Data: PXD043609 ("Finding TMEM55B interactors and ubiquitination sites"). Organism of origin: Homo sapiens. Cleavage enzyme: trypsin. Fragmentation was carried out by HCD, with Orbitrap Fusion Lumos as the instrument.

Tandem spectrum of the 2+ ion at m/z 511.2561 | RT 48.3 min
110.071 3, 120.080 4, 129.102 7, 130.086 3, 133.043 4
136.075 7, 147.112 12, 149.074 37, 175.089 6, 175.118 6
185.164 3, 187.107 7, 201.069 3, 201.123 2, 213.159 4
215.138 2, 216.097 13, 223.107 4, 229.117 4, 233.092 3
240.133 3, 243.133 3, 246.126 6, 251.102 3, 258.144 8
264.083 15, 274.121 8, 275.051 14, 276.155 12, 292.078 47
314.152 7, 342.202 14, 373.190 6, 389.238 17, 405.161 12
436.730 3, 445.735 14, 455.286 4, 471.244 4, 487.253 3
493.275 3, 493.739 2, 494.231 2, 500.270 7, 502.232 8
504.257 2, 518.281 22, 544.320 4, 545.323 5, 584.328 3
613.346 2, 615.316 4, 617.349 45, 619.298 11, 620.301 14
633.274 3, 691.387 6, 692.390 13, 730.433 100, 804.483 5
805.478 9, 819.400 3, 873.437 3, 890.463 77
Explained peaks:
- y6, 730.433
- y7, 890.463
- b2, 292.078
- y5, 617.349
- y4, 518.281
- y3, 389.238
- a2, 264.083
- y7 2+, 445.735
- internal LVE, 342.202
- y1, 147.112
- b3, 405.161
- y2, 276.155
- internal C[+57.0215]LVE, 502.232
- internal C[+57.0215]L, 274.121
- y2-H2O, 258.144
- y4-H2O, 500.270
- y1-H2O, 129.102
- internal C[+57.0215]L-CO, 246.126
- internal C[+57.0215]LV, 373.190
- internal VE, 229.117
- internal VEIE, 471.244
- C(cam) immonium, 133.043
- internal LV, 213.159
- internal LVEI, 455.286
- y7-NH3, 873.437
- internal EI, 243.133
- y1-NH3, 130.086
- y7-H2O 2+, 436.730
- internal LV-CO, 185.164
- b5, 633.274
- internal EI-CO, 215.138
- internal VE-CO, 201.123
Suggested sequence: MC[+57.0215]LVEIEK (99%)
PTMs: carbamidomethylation on C2
Chemical formula: C43H76N10O14S2
Bond coverage: 7 of 7
Observed mass: 1020.498 Da
Stretches of unproven order: none